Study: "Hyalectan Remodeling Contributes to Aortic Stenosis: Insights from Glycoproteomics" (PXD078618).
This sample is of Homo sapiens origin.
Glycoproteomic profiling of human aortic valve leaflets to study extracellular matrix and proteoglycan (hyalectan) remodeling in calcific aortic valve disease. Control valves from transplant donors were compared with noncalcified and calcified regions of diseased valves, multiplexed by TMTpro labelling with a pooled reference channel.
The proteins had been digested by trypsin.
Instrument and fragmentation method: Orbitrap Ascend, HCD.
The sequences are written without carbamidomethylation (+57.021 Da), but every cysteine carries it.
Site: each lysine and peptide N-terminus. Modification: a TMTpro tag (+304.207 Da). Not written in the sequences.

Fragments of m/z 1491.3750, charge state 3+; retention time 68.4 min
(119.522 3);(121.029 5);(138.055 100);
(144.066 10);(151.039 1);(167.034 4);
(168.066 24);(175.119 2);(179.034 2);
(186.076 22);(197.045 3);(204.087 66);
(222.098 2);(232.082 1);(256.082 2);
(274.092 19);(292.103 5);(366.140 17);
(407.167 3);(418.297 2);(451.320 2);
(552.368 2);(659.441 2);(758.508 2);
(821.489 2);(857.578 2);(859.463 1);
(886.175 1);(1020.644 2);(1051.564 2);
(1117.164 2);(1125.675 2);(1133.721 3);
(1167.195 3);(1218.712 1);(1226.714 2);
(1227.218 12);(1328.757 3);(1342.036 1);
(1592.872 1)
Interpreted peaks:
ion	m/z
HexNAc fragment oxonium	138.055
HexNAc fragment oxonium	144.066
HexNAc-2H2O oxonium	168.066
HexNAc-H2O oxonium	186.076
HexNAc oxonium	204.087
NeuAc-H2O oxonium	274.092
NeuAc oxonium	292.103
HexHexNAc oxonium	366.140
b1	418.297
y1	451.320
y2	552.368
b3	659.441
b4	758.508
b5	857.578
Y2+++	886.175
b6	1020.644
Y0++	1125.675
b7	1133.721
Y1++	1227.218
Y2++	1328.757
Assignment: LLQVVYLHSNNITK with an N-glycan of about 2222 Da, composition not settled
Confidence in the match: probable